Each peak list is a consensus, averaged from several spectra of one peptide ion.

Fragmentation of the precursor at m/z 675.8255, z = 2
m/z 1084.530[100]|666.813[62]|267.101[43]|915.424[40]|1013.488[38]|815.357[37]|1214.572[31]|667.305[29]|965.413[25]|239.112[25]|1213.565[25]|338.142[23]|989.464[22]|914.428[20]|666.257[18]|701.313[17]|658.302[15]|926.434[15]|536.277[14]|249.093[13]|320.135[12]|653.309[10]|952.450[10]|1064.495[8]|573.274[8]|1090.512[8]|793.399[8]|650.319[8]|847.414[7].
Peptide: HEAVVNEFYSR
ID confidence: 99%
Modifications: none; Elemental formula: C60H87N17O19; Intensity explained: 74%; Order not shown by the fragments: E7-F8, Y9-R11
Annotated peaks:
m/z 1084.530[100] y9|666.813[62] prec-H2O^2|267.101[43] b2|915.424[40] ?|1013.488[38] y8|815.357[37] y6|1214.572[31] y10 M+1|667.305[29] prec-NH3^2|965.413[25] ?|239.112[25] a2|1213.565[25] y10|338.142[23] b3|989.464[22] ?|914.428[20] y7|666.257[18] ?|701.313[17] y5|658.302[15] ?|926.434[15] b8|536.277[14] b5|249.093[13] b2-H2O|320.135[12] b3-H2O|653.309[10] ?|952.450[10] ?|1064.495[8] ?|573.274[8] ?|1090.512[8] ?|793.399[8] ?|650.319[8] b6|847.414[7] ?.

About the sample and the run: The sample comes from Zea mays. The technique used to fragment the peptides was CID.